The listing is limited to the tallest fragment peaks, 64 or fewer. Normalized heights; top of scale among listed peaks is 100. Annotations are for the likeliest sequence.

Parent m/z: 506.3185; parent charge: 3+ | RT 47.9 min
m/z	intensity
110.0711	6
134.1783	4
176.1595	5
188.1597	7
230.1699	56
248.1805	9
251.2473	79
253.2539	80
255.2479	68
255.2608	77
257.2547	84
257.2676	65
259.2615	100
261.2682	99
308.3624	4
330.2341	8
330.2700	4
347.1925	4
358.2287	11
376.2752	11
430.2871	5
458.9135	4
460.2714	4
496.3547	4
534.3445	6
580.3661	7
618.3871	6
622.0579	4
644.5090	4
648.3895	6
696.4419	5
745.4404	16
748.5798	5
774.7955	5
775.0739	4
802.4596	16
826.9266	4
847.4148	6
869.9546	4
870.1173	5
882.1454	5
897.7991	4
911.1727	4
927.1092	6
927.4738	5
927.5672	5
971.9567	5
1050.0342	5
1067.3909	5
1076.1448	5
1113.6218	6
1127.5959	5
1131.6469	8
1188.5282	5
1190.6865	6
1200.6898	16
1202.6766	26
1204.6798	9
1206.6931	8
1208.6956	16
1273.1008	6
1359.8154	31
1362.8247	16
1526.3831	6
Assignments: 376.2752: y1 +K[TMT6plex]; 534.3445: y3 +SA; 648.3895: y4 +N; 745.4404: y5 +P; 802.4596: y6 +G; 580.3661: y7²⁺ +K[TMT6plex]; 358.2287: b1 +[TMT6plex]-Q; 430.2871: y2-NH3; 330.2341: a1; 230.1699: tag ion
First choice: [TMT6plex]-QK[TMT6plex]GPNSAK[TMT6plex] (strong)
Elemental formula: C58[13C]12H120N15[15N]3O18 | Calculated mass: 1515.9342 Da | Precursor error: -0.3 ppm | Cleavages seen: 6 of 7 | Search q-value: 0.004 | Taxon: Mytilus galloprovincialis

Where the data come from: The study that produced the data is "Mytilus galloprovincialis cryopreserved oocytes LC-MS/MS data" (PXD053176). This sample is of Mytilus galloprovincialis origin. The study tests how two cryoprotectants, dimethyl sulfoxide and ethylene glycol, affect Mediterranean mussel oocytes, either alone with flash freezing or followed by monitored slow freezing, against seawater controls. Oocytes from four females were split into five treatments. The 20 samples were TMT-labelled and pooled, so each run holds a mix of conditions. Sample conditions: material: oocytes; multiplexed conditions: seawater control, DMSO 1.5 M, ethylene glycol 1.5 M, each cryoprotectant with flash freezing or monitored slow freezing; fraction: 7. Peptides were produced with trypsin as the protease. Run on LTQ Orbitrap Elite.